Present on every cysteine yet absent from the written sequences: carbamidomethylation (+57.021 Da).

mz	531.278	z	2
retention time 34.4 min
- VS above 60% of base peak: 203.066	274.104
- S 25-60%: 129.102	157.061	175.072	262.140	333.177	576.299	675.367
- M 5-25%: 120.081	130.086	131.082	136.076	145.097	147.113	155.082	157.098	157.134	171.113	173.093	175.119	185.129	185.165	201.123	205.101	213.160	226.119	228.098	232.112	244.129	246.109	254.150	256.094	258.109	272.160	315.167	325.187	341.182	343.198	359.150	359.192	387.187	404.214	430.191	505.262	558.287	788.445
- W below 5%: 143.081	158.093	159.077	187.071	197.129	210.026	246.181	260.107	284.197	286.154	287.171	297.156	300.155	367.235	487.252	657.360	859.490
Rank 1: SDALVATAADK
P(correct): 99%
Modifications: none; Molecular formula: C44H76N12O18; Explained intensity: 78%; Backbone bonds with an ion: 9 of 10; Species: Treponema denticola; Precursor neutral mass: 1060.541 Da; Order not fixed by the main ion series: S1-D2
What each peak is: [(129.102, "y1-H2O"), (130.086, "y1-NH3"), (143.081, "internal AA"), (145.097, "internal AT-CO"), (147.113, "y1"), (155.082, "internal AT-H2O"), (157.134, "internal AL-CO"), (159.077, "internal DA-CO"), (171.113, "internal VA"), (173.093, "internal AT"), (175.072, "a2"), (185.129, "internal AL"), (185.165, "internal LV-CO"), (187.071, "internal DA"), (203.066, "b2"), (213.160, "internal LV"), (244.129, "y2-H2O"), (246.109, "a3"), (254.150, "internal VAT-H2O"), (256.094, "b3-H2O"), (258.109, "internal AAD"), (262.140, "y2"), (272.160, "internal VAT"), (274.104, "b3"), (284.197, "internal ALV"), (300.155, "internal DAL"), (315.167, "y3-H2O"), (333.177, "y3"), (343.198, "internal VATA"), (359.192, "a4"), (387.187, "b4"), (404.214, "y4"), (487.252, "y5-H2O"), (505.262, "y5"), (558.287, "y6-H2O"), (576.299, "y6"), (657.360, "y7-H2O"), (675.367, "y7"), (788.445, "y8"), (859.490, "y9")]

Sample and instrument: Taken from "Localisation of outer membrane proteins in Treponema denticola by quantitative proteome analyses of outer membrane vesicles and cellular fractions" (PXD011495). Sample source (organism): Treponema denticola ATCC 35405. Sample details: strain: ATCC 35405. Proteolysis: trypsin. Spectra from Q Exactive, fragmentation method HCD.